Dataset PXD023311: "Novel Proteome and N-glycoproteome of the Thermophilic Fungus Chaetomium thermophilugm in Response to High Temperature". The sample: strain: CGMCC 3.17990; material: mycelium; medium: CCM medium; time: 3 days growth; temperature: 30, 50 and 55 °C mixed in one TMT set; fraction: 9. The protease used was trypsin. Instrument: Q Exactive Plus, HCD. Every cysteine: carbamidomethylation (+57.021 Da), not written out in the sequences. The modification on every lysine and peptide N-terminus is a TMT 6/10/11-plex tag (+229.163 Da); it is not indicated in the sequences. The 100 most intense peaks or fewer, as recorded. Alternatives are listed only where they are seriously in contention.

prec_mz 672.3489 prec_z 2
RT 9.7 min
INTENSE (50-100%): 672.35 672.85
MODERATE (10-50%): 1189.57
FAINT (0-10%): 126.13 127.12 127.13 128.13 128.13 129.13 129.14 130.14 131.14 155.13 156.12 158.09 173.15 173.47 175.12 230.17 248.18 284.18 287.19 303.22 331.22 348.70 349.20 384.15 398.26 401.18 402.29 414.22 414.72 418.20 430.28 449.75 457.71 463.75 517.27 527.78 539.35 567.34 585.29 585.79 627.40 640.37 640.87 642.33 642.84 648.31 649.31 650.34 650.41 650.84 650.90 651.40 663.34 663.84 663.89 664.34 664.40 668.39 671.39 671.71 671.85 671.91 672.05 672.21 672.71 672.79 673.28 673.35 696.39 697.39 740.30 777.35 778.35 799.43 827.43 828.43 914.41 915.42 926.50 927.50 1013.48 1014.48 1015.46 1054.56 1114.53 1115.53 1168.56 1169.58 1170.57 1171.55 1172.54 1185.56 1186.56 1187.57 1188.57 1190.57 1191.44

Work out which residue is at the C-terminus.
Arginine (R)

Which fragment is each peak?
126.13 -> tag reporter, 127.12 -> tag reporter, 127.13 -> tag reporter, 128.13 -> tag reporter, 128.13 -> tag reporter, 129.13 -> tag reporter, 129.14 -> tag reporter, 130.14 -> tag reporter, 131.14 -> tag reporter, 158.09 -> y1-NH3, 175.12 -> y1, 230.17 -> cleaved tag, 303.22 -> a1, 331.22 -> b1, 348.70 -> b4^2, 349.20 -> b4^2 isotope, 401.18 -> y3-NH3, 402.29 -> a2, 414.22 -> b5^2, 414.72 -> b5^2 isotope, 418.20 -> y3, 430.28 -> b2, 457.71 -> y7^2, 463.75 -> b6^2, 517.27 -> y4, 527.78 -> b7^2, 539.35 -> a3, 567.34 -> b3, 585.29 -> b8^2, 585.79 -> b8^2 isotope, 648.31 -> y5, 649.31 -> y5 isotope, 663.34 -> precursor-H2O^2, 663.84 -> precursor-H2O^2 isotope, 664.34 -> precursor-H2O^2 2nd isotope, 668.39 -> a4, 672.35 -> precursor^2, 672.85 -> precursor^2 isotope, 673.35 -> precursor^2 2nd isotope, 696.39 -> b4, 697.39 -> b4 isotope, 777.35 -> y6, 778.35 -> y6 isotope, 799.43 -> a5, 827.43 -> b5, 828.43 -> b5 isotope, 914.41 -> y7, 915.42 -> y7 isotope, 926.50 -> b6, 927.50 -> b6 isotope, 1013.48 -> y8, 1014.48 -> y8 isotope, 1054.56 -> b7, 1169.58 -> b8, 1170.57 -> b8 isotope

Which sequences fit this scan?
TVHEMVQDR
ID confidence: very strong, 99%

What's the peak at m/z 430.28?
The m/z 430.28 peak is b2, meaning the first 2 residues (TV), charge 1+.